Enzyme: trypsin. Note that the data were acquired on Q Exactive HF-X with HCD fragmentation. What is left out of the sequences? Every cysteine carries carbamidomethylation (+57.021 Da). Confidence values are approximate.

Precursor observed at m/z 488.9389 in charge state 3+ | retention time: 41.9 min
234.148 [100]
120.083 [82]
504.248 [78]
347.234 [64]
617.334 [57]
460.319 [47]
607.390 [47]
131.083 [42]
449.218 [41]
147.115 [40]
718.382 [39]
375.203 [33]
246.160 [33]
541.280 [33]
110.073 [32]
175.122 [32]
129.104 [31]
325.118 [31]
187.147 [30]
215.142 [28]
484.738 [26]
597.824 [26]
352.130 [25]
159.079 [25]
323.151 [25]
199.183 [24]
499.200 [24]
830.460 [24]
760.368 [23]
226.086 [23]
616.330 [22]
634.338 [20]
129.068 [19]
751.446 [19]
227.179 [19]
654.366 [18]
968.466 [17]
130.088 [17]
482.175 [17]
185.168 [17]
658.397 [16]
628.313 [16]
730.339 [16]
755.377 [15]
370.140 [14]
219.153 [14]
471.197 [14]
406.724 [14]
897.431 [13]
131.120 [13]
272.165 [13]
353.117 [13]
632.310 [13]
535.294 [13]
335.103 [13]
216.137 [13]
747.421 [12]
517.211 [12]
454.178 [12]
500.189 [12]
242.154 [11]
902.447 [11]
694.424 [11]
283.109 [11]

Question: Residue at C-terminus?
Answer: R, arginine.

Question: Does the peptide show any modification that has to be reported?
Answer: No modifications to list.

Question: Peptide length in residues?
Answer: Length: 13 residues.

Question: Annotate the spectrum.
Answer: y1+ (175.122) | y2+ (246.160) | y3+ (375.203) | y4+ (504.248) | y5+ (617.334) | y6+ (718.382) | b3+ (323.151) | b6+ (634.338) | b7+ (747.421) | b6-H2O+ (616.330) | b8-H2O+ (830.460) | imm H (110.073)

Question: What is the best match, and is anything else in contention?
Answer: ANHPLTLTLEEAR [99%]
Looks chimeric with: SALLIAHQDDINR, 3+, precursor 489.27. Ions: b2+ (159.079) | b3+ (272.165) | y5+ (632.310) | y6+ (760.368) | y7+ (897.431) | y8+ (968.466)